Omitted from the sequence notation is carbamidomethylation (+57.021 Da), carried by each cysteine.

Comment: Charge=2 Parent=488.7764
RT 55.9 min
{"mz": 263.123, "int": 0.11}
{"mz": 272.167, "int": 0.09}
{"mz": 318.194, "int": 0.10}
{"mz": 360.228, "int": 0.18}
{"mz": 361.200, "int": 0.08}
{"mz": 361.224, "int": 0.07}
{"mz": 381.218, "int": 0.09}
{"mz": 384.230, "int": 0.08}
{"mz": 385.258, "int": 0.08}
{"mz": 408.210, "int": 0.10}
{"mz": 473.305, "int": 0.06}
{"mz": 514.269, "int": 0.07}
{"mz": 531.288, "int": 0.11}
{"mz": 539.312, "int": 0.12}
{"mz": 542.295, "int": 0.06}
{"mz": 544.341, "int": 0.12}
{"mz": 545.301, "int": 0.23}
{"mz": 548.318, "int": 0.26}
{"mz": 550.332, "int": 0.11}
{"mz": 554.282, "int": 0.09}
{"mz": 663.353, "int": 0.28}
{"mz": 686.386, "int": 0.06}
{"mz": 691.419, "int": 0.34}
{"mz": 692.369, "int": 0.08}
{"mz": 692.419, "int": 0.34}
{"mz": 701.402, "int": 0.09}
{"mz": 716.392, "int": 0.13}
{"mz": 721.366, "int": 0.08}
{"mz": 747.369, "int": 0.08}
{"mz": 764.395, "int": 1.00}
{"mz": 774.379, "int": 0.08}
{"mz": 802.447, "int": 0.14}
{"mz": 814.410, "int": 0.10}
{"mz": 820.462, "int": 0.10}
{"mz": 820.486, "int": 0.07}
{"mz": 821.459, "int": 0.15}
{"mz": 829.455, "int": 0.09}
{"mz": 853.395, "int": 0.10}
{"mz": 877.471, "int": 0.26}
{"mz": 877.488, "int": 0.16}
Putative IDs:
1. VLTDYLPR: high
Elemental formula: C45H73N11O13; Matched intensity: 39%; Bond coverage: 7 of 7; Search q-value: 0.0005; Observed mass: 975.538 Da; Stretches of unproven order: none
Labelled peaks:
764.40 → y6
663.35 → y5
548.32 → y4
877.47 → y7
802.45 → b7
531.29 → y4-NH3
272.17 → y2
747.37 → y6-NH3
385.26 → y3

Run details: This one is from Flavobacterium johnsoniae. The sample: medium: CYE medium. The protein sample was treated with trypsin for digestion. For these measurements the instrument was timsTOF Pro.